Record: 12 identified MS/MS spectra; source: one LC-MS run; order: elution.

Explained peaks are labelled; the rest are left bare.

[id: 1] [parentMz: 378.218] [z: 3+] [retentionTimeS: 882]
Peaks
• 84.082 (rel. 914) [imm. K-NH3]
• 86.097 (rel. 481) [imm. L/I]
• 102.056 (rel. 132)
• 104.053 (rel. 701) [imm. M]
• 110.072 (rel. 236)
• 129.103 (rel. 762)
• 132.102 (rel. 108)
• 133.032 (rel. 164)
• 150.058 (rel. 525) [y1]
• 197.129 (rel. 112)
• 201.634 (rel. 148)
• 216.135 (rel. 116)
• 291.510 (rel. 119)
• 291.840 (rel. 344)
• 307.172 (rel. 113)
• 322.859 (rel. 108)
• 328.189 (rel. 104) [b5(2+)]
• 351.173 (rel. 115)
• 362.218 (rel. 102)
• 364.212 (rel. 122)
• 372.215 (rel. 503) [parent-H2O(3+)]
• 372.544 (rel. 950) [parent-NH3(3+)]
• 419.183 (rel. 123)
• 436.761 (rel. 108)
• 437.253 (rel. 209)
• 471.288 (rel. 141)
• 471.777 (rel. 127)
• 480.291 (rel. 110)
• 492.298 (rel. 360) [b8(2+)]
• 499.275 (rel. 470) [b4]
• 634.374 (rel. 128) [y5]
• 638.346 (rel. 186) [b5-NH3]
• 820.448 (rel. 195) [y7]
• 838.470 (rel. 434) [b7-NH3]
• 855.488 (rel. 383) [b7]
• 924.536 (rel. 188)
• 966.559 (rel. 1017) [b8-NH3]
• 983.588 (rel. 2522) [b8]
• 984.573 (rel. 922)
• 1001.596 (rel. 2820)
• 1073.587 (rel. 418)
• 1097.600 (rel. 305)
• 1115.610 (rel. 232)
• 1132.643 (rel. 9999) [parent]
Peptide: RRADRISKM (confident)
Cleavages seen: 5 of 8

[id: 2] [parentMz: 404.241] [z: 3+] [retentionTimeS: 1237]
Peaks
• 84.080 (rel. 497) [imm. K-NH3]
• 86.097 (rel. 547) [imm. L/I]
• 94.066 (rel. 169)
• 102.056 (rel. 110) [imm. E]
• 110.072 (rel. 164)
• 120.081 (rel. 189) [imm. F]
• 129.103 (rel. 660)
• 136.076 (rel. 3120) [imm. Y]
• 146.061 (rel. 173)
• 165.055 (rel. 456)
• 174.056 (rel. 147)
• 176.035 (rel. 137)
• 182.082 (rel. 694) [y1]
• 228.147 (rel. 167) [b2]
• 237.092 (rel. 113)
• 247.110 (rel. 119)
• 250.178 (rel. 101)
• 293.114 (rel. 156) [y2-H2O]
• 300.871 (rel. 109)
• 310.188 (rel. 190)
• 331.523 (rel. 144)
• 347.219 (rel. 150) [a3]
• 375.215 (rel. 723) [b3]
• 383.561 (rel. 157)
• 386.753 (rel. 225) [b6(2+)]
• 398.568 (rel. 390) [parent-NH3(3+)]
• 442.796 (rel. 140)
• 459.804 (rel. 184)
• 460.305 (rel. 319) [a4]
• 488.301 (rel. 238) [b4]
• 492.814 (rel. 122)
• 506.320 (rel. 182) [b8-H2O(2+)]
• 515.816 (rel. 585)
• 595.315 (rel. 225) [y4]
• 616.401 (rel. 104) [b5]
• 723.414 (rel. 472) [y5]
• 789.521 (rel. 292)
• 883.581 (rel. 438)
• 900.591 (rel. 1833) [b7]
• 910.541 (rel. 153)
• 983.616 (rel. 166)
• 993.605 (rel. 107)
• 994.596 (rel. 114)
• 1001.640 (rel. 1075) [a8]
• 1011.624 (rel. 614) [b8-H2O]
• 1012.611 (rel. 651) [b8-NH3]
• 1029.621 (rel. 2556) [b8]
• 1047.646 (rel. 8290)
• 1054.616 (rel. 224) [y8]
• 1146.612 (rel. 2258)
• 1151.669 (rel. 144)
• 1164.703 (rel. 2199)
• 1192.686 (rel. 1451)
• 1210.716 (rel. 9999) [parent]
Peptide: RAFLKRKEY (confident)
Cleavages seen: 8 of 8

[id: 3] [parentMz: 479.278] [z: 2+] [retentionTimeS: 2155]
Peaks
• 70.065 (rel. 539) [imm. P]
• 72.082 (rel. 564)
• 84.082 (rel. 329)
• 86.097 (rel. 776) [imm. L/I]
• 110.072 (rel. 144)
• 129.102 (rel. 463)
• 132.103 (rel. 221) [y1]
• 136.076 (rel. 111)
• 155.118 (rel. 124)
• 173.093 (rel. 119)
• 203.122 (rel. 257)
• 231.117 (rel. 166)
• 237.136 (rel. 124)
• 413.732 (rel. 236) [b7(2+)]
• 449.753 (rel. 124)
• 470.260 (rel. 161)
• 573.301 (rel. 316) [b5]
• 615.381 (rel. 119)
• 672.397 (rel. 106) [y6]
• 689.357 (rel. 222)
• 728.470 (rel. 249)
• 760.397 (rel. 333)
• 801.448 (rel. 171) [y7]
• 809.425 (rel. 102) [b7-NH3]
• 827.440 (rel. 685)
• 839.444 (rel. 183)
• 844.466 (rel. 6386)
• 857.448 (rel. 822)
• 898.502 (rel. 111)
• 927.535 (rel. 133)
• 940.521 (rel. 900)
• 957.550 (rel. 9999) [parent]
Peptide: REISSPRI (fairly confident)
Cleavages seen: 4 of 7

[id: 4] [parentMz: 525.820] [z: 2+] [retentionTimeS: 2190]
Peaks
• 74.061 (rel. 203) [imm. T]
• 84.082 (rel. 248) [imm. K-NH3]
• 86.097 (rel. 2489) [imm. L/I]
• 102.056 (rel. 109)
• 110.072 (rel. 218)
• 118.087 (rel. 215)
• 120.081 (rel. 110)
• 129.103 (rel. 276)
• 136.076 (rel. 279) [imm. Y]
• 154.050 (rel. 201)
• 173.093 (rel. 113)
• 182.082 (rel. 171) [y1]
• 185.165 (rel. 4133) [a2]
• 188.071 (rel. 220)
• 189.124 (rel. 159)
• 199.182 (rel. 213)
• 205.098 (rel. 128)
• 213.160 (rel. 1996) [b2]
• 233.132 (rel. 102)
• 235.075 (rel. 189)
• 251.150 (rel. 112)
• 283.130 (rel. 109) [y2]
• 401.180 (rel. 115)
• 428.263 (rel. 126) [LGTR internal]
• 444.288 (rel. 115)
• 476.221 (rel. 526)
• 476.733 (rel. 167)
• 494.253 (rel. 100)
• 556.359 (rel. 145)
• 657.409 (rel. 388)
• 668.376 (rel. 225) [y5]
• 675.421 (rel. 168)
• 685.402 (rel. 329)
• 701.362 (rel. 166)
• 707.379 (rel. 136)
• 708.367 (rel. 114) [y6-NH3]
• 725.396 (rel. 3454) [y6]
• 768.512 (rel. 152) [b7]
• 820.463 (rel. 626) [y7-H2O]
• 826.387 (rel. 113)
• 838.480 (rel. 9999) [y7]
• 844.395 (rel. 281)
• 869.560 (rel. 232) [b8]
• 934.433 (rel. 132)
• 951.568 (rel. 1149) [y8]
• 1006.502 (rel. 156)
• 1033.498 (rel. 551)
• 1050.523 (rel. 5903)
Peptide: VILGTRKTY (confident)
Cleavages seen: 6 of 8

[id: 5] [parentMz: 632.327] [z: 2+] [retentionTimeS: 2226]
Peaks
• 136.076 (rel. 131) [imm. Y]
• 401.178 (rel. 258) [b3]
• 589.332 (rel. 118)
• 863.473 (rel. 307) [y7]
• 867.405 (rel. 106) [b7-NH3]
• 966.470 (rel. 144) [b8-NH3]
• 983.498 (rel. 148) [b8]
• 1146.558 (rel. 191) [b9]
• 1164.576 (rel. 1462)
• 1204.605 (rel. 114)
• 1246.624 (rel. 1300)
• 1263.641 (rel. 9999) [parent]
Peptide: REDVNRNVYV (fairly confident)
Cleavages seen: 3 of 9

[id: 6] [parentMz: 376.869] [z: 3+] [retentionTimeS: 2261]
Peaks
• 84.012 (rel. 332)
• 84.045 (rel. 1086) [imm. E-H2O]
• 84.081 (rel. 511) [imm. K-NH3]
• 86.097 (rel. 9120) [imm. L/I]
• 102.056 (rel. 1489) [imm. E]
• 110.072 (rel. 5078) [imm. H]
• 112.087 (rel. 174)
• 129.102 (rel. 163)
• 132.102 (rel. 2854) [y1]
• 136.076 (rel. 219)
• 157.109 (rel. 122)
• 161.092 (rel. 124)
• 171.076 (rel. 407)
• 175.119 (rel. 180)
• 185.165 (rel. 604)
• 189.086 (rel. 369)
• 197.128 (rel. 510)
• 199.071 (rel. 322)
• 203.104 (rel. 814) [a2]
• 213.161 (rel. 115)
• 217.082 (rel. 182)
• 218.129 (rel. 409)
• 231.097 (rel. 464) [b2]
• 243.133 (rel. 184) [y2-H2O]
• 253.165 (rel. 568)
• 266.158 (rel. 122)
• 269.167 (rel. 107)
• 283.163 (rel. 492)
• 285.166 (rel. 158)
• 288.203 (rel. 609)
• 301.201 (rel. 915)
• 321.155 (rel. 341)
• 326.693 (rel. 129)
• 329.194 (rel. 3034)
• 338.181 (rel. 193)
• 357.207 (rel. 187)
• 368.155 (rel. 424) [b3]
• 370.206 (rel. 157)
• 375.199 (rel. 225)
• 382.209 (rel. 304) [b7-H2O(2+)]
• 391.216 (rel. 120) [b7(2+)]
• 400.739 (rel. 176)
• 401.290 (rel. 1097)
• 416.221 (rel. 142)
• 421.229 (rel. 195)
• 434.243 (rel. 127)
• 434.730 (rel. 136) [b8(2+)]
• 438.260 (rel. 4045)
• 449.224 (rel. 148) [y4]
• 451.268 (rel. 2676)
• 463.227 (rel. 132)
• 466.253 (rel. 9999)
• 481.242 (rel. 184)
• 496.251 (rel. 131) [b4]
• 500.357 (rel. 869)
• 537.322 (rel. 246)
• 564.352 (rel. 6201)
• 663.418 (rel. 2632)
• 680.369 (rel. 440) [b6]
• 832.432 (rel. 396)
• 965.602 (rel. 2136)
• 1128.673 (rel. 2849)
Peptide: TEHKALTSEI (confident)
Cleavages seen: 7 of 9
Probably mixed in: RTAHVILRY [z=3] - b3 329.194, y2 338.181, y3 451.268, b4 466.253, y4 564.352, y5 663.418

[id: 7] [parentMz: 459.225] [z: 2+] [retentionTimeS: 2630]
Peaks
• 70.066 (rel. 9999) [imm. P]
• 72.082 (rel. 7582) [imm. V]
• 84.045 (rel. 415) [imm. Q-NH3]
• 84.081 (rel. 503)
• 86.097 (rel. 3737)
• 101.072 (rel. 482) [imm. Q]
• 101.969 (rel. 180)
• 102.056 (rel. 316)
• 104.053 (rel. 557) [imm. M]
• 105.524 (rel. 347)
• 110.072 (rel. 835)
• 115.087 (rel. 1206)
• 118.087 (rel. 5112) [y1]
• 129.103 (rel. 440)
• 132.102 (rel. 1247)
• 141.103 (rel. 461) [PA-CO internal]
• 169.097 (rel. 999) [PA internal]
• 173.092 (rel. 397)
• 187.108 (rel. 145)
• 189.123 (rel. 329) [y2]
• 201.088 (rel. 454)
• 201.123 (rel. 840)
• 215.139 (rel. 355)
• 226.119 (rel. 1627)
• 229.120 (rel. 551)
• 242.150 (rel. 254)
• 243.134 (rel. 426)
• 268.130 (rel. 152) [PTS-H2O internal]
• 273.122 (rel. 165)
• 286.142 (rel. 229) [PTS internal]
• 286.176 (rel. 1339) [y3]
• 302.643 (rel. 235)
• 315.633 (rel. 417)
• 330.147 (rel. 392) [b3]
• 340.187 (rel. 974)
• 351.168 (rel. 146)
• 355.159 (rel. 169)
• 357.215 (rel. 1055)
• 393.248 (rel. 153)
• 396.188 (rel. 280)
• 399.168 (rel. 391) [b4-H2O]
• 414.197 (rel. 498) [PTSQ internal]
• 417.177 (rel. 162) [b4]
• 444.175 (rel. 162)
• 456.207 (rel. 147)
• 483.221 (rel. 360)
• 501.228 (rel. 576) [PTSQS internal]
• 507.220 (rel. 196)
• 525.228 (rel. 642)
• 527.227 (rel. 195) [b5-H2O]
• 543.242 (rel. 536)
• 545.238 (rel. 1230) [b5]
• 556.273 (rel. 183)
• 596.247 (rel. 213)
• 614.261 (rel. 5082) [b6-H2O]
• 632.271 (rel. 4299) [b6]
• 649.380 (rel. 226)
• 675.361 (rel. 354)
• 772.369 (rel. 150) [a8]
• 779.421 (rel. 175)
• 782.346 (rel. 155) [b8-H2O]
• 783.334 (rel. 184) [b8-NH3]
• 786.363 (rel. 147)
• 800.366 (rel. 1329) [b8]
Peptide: MPTSQSPAV (confident)
Cleavages seen: 6 of 8

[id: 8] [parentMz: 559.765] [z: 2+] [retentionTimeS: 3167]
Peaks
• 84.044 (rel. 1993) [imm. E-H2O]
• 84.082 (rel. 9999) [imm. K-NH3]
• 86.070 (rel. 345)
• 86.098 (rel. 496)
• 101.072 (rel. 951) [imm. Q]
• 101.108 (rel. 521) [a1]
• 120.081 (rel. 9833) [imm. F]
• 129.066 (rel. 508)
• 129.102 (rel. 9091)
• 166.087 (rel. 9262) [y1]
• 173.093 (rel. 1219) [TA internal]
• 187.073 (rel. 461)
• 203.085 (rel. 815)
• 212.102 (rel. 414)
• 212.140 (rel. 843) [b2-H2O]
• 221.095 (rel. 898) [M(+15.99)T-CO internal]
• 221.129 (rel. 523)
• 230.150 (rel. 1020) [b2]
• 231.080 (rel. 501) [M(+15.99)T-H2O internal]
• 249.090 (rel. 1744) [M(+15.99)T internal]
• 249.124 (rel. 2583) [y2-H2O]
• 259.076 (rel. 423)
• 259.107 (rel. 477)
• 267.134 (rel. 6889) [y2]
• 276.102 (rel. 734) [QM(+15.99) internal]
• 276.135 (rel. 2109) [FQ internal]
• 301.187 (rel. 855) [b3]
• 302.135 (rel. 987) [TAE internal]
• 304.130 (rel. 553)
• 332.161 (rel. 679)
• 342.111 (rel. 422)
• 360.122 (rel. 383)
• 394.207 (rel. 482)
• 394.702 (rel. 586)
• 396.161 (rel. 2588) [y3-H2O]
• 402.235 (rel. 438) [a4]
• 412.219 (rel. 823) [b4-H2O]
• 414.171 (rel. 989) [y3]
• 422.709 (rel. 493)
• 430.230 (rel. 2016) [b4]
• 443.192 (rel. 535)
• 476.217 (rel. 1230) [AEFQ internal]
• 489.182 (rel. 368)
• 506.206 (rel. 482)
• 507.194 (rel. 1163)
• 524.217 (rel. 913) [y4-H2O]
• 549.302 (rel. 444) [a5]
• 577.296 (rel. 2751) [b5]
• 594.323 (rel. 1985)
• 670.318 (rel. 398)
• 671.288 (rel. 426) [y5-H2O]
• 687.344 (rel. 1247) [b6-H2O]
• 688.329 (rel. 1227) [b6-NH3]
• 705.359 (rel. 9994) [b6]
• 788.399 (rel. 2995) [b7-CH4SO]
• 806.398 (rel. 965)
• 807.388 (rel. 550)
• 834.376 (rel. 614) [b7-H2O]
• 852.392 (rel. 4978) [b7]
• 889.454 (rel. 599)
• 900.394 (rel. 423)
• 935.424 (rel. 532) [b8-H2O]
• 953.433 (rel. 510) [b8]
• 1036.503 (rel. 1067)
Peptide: KTAEFQM(+15.99)TF (confident)
Cleavages seen: 7 of 8

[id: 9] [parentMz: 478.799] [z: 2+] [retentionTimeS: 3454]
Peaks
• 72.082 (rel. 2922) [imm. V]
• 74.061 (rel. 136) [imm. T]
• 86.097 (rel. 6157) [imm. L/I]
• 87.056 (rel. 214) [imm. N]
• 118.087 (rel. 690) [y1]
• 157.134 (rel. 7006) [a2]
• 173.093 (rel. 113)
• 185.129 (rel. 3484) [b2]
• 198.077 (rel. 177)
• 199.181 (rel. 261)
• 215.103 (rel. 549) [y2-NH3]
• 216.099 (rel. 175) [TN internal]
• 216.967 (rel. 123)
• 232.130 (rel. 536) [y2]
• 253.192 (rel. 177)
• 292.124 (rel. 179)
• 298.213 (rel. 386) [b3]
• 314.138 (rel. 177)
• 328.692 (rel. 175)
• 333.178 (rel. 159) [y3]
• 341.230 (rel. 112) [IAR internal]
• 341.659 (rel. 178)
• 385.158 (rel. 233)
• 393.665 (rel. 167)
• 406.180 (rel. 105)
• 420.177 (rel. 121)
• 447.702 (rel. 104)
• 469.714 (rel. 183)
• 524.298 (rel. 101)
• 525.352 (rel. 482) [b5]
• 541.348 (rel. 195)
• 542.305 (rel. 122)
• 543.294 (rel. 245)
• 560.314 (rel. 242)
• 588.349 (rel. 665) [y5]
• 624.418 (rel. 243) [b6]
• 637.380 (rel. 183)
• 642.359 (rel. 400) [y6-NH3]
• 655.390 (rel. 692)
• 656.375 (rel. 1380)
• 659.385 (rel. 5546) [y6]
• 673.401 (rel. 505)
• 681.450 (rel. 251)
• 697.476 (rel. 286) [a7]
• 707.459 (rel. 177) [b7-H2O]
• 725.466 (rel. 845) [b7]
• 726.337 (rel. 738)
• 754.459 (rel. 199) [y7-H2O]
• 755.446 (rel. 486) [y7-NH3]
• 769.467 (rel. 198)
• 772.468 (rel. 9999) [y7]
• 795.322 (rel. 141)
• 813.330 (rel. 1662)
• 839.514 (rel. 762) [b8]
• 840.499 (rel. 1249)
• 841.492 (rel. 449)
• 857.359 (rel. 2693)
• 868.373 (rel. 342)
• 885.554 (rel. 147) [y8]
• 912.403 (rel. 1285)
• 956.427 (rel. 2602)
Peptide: ALIARVTNV (confident)
Cleavages seen: 8 of 8

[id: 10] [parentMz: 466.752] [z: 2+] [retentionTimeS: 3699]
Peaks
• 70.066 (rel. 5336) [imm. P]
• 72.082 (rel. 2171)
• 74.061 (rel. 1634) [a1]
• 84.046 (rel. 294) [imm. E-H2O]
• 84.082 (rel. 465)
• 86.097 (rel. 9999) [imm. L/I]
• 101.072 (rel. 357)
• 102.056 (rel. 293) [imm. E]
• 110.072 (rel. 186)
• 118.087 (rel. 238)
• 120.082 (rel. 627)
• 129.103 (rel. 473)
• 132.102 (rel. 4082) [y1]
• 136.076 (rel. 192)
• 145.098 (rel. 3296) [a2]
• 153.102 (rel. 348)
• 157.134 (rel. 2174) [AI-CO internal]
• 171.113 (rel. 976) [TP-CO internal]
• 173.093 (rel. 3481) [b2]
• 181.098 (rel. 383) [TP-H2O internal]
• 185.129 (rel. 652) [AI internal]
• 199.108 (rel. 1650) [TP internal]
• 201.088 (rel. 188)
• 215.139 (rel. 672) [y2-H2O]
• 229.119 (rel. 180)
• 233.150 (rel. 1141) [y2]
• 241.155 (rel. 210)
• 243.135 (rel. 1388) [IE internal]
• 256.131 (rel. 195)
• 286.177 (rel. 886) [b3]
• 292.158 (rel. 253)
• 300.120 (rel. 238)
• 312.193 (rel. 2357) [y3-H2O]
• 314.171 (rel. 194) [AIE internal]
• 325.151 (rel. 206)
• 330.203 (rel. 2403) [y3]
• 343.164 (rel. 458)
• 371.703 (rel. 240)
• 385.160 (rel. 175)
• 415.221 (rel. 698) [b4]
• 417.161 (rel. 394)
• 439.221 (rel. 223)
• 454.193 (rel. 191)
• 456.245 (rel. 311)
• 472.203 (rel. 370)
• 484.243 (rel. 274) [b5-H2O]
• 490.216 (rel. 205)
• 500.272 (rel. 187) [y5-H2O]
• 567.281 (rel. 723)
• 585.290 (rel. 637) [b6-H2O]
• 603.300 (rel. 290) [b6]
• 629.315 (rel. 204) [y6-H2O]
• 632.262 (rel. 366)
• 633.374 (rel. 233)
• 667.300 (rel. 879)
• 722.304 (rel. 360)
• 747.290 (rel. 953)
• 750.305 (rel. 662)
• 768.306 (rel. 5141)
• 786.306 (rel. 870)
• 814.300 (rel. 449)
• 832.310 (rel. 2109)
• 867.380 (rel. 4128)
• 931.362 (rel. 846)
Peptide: TAIESTPTL (confident)
Cleavages seen: 6 of 8

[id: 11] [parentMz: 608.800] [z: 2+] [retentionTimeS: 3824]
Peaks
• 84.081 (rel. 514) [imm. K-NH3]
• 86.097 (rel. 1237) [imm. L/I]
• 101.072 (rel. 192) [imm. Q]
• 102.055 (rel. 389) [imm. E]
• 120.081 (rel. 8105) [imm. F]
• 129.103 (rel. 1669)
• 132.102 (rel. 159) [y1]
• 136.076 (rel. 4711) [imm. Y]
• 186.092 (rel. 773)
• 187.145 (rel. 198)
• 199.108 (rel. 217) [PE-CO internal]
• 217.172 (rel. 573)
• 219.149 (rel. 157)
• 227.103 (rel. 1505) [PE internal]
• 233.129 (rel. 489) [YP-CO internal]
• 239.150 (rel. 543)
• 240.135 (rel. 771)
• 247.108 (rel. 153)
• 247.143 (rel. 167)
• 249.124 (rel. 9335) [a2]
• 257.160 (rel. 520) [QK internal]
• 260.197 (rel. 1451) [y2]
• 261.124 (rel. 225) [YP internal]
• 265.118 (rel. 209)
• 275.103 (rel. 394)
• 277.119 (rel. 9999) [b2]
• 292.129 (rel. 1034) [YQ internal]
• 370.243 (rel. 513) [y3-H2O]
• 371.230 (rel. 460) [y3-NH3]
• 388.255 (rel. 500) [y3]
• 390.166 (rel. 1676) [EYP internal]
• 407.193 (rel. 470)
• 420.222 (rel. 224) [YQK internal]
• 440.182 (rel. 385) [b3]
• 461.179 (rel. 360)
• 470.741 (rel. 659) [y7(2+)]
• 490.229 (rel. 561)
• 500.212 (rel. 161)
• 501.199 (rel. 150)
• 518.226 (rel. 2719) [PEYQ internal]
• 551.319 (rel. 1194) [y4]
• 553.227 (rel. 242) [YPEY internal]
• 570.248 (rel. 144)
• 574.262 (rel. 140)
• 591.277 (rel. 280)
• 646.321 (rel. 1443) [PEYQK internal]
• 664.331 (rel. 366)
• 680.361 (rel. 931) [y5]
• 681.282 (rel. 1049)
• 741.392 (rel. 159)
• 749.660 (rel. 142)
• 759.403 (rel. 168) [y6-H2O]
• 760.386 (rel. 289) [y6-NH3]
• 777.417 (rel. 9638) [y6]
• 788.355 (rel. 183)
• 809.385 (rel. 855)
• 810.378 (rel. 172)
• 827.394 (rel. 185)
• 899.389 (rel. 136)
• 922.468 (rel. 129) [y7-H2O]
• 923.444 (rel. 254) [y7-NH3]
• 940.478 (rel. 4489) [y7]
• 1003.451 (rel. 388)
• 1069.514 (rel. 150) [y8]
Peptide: FEYPEYQKI (confident)
Cleavages seen: 8 of 8

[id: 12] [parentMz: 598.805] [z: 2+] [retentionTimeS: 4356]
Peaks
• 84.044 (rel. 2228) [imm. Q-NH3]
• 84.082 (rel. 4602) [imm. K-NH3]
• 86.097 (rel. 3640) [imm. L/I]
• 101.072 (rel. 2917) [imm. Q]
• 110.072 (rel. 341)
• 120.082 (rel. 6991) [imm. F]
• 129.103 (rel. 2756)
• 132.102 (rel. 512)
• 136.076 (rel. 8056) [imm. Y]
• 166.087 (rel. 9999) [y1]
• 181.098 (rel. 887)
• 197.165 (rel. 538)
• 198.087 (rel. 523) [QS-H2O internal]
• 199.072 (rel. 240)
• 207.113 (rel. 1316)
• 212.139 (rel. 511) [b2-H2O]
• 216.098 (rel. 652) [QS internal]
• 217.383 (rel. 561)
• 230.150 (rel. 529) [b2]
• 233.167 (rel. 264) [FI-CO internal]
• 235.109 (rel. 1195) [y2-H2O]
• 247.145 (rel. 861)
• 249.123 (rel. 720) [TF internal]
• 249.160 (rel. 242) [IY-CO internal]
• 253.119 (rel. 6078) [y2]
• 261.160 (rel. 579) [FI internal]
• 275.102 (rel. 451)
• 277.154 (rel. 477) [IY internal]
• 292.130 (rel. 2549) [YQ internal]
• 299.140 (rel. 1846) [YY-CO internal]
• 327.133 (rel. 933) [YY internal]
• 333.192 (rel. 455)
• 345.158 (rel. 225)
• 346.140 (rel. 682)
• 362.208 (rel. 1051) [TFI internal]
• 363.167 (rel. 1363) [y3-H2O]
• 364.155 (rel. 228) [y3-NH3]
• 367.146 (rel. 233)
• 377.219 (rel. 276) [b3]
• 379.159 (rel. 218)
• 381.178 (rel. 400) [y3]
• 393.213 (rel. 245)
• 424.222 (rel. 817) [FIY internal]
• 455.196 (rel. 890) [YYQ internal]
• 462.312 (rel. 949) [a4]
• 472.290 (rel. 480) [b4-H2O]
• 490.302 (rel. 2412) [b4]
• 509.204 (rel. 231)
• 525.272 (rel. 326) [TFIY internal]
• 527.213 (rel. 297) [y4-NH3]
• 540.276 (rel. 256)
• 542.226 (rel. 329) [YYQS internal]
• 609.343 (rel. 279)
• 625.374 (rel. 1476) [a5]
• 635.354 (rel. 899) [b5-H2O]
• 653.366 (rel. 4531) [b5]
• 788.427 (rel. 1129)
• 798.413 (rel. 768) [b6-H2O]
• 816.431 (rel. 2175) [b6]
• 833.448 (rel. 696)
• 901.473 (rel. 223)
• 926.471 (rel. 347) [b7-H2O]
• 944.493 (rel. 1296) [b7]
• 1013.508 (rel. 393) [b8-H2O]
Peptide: KTFIYYQSF (confident)
Cleavages seen: 7 of 8

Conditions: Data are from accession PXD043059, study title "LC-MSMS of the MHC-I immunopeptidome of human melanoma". Source organism: Homo sapiens. No protease step here; the peptides were measured undigested. The mass spectrometer used for acquisition was orbitrap.